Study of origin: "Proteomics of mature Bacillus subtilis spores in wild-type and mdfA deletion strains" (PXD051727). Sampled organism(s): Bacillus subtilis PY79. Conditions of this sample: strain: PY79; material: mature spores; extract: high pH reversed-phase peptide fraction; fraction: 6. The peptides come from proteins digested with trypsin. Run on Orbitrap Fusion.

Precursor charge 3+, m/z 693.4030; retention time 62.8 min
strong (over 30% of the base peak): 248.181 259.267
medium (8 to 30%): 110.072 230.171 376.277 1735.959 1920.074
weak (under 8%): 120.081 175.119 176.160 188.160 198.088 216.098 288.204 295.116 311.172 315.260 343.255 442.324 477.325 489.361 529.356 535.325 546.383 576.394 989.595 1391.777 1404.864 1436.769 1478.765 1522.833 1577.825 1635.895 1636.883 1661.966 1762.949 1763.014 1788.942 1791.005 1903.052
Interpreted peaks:
175.119 → y(1)+ +R
288.204 → y(2)+ +I
1436.769 → y(11)+
1636.883 → y(13)+ +SL
1735.959 → y(14)+ +V
343.255 → b(1)+ +[TMT6plex]-I
442.324 → b(2)+ +V
529.356 → b(3)+ +S
1404.864 → b(10)+
1661.966 → b(12)+ +QE
1791.005 → b(13)+ +E
315.260 → a(1)+
1763.014 → a(13)+
120.081 → immonium F
230.171 → tag ion
Candidates, best first: {"[TMT6plex]-IVSLGGGSFK[TMT6plex]QEEIR": "very high"}
Mass error: -3.2 ppm
Matched intensity: 28%
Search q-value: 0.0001
Protein: Shikimate kinase (aroK, P37944)
Measured neutral mass: 2077.187 Da